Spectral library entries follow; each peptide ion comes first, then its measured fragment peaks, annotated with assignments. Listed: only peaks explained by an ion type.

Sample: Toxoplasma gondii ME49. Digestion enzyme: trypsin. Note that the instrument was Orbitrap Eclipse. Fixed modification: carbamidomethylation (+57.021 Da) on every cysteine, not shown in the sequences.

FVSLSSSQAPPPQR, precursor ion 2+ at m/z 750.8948
101.0704 / 9 <imm Q>
120.0805 / 21 <imm F>
158.0927 / 6 <y1-NH3>
175.1187 / 35 <y1>
219.1496 / 30 <a2>
247.1443 / 16 <b2>
316.1629 / 12 <b3-H2O>
334.1772 / 15 <b3>
400.2306 / 9 <y3>
497.2806 / 19 <y4>
534.2965 / 7 <b5>
577.3045 / 15 <y5-NH3>
594.3383 / 100 <y5>
665.3754 / 22 <y6>
741.9003 / 18 <precursor-H2O^2>
776.4156 / 8 <y7-NH3>
793.4357 / 15 <y7>
880.4651 / 20 <y8>
907.4679 / 11 <b9>
967.5043 / 38 <y9>
1054.5297 / 44 <y10>
1254.6501 / 50 <y12>
Match probability: 0.99